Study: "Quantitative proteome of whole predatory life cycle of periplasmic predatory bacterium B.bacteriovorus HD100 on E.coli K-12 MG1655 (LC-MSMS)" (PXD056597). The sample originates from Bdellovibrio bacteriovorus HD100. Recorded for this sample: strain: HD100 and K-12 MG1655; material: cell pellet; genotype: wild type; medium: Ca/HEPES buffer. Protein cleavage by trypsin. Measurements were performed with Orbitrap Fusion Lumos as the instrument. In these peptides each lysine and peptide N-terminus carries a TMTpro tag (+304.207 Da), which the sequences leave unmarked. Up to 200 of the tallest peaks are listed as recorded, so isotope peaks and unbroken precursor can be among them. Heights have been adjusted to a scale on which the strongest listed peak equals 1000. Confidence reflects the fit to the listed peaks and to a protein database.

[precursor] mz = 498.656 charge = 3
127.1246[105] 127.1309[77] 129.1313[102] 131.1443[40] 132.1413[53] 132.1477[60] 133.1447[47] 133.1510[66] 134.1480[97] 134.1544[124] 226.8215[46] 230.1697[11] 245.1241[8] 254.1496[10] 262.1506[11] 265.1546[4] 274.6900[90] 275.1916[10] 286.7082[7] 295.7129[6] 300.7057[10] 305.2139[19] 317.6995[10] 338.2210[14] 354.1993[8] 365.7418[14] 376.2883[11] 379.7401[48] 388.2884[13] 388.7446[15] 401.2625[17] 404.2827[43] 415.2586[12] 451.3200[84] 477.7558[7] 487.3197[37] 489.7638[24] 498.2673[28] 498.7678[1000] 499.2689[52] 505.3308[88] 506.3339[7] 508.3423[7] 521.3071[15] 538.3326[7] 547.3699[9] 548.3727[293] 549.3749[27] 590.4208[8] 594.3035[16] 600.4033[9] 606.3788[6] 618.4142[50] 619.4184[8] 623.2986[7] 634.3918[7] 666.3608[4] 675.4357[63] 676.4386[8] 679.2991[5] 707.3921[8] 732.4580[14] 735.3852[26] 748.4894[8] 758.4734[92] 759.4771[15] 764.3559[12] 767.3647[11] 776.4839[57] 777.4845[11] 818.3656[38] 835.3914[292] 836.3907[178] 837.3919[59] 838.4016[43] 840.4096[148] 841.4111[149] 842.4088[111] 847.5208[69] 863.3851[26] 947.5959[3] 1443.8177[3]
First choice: VTIGTAVPK (near certain, 99%)
Mods: only the fixed ones
Intensity explained: 43%
Backbone bonds with an ion: 8 of 8
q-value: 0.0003
Taxon: Bdellovibrio bacteriovorus
Observed mass: 1492.946 Da
Peaks accounted for:
tag reporter 127.1246
tag reporter 127.1309
tag reporter 129.1313
tag reporter 131.1443
tag reporter 132.1413
tag reporter 132.1477
tag reporter 133.1447
tag reporter 133.1510
tag reporter 134.1480
tag reporter 134.1544
y2^2+ 274.6900
y2^2+ isotope 275.1916
intact tag 305.2139
a1 376.2883
y5-H2O^2+ 401.2625
b1 404.2827
y1 451.3200
b2-H2O 487.3197
b2 505.3308
b2 isotope 506.3339
y2 548.3727
y2 isotope 549.3749
a3 590.4208
b3-H2O 600.4033
b3 618.4142
b3 isotope 619.4184
b4 675.4357
b4 isotope 676.4386
a5 748.4894
b5-H2O 758.4734
b5-H2O isotope 759.4771
b5 776.4839
b5 isotope 777.4845
b6 847.5208